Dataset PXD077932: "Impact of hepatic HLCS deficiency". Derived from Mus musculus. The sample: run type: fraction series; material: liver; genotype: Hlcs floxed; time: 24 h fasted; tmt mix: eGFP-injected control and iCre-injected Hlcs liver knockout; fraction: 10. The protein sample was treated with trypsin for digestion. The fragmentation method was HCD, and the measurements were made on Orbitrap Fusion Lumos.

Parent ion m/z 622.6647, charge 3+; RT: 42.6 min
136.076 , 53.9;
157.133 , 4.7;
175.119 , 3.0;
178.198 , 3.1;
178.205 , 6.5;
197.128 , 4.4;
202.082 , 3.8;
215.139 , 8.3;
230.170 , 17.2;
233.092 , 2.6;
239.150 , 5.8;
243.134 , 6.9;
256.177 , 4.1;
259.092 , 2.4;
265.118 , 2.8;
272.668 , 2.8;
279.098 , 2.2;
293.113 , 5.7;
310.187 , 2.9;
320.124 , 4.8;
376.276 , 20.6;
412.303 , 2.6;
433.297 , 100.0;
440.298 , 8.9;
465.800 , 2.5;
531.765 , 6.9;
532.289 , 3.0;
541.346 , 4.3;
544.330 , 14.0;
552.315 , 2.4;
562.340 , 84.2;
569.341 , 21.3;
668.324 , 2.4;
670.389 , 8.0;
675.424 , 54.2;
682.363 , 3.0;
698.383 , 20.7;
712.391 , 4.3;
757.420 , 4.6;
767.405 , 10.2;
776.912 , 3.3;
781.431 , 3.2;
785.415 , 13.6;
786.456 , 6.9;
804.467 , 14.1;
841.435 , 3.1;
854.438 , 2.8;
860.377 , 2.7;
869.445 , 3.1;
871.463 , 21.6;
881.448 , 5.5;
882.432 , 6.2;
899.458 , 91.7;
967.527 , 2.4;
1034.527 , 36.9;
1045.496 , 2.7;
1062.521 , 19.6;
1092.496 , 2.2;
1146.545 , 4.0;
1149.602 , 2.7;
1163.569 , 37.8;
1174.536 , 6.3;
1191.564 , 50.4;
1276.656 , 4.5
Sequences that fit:
1) VRALEESNYELEGK[TMT6plex] [firm, 99%]
Modifications: a TMT 6/10/11-plex tag on K14 | Theoretical neutral mass: 1864.9733 Da | Error: -0.6 ppm | Cleavages seen: 11 of 13 | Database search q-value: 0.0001
Fragment matches: 376.276 y1, 433.297 y2, 562.340 y3, 675.424 y4, 804.467 y5, 967.527 y6, 256.177 b2, 440.298 b4, 569.341 b5, 698.383 b6, 785.415 b7, 899.458 b8, 1062.521 b9, 531.765 b9++, 1191.564 b10, 544.330 y3-H2O, 272.668 y3-H2O++, 786.456 y5-H2O, 532.289 y7-H2O++, 239.150 b2-NH3, 310.187 b3-NH3, 552.315 b5-NH3, 767.405 b7-H2O, 881.448 b8-H2O, 882.432 b8-NH3, 1045.496 b9-NH3, 1174.536 b10-NH3, 412.303 a4, 541.346 a5, 670.389 a6, 757.420 a7, 871.463 a8, 1034.527 a9, 1163.569 a10, 202.082 int SN, 215.139 int LE-CO, 243.134 int LE, 259.092 int EE, 265.118 int YE-CO, 293.113 int YE, 136.076 Y immonium, 230.170 intact tag